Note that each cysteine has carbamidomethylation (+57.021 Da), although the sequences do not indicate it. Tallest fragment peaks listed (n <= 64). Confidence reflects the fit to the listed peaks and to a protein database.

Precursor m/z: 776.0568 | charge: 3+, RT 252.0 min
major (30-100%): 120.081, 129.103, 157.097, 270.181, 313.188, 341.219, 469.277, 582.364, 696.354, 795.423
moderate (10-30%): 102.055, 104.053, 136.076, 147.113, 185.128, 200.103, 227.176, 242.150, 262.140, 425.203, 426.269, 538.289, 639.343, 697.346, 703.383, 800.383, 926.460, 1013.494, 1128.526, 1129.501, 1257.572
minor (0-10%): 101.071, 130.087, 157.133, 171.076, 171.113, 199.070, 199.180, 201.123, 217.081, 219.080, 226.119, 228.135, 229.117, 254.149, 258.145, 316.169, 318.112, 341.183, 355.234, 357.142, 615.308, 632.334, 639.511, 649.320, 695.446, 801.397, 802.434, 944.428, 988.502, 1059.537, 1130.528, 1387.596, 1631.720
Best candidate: [+43.0058]-LLAQLLGTSEEDSMVGTLYDK
Reliability: 0.99
Mods: carbamylation on the N-terminus | Calculated monoisotopic mass: 2325.1410 Da | Precursor error: +3.3 ppm | Matched intensity: 81% | Bond coverage: 17 of 20 | Source protein: MYG1 exonuclease (MYG1, Q9HB07) | Residues: 143-163 | Precursor neutral mass: 2325.149 Da | Residues the ladder does not order: G7-E10
Annotated peaks: imm Q at 101.071 | imm E at 102.055 | imm M at 104.053 | a1 at 129.103 | y1-NH3 at 130.087 | imm Y at 136.076 | y1 at 147.113 | b1 at 157.097 | internal LA-CO at 157.133 | internal LG at 171.113 | internal LA at 185.128 | internal SE-H2O at 199.070 | internal LL-CO at 199.180 | internal AQ at 200.103 | internal SE at 217.081 | internal SM at 219.080 | internal LL at 227.176 | internal QL at 242.150 | internal VGT at 258.145 | y2 at 262.140 | b2 at 270.181 | internal LAQ at 313.188 | b3 at 341.219 | internal QLL at 355.234 | y3 at 425.203 | internal LAQL at 426.269 | b4 at 469.277 | y4 at 538.289 | b5 at 582.364 | y5 at 639.343 | b6 at 695.446 | y6 at 696.354 | y7 at 795.423 | y8 at 926.460 | y9 at 1013.494 | y10 at 1128.526 | y11 at 1257.572 | y15 at 1631.720

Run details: The origin of the sample is Homo sapiens. Conditions of this sample: material: cell line; strain: TOV112D. The proteins had been digested by trypsin. Fragmentation: HCD.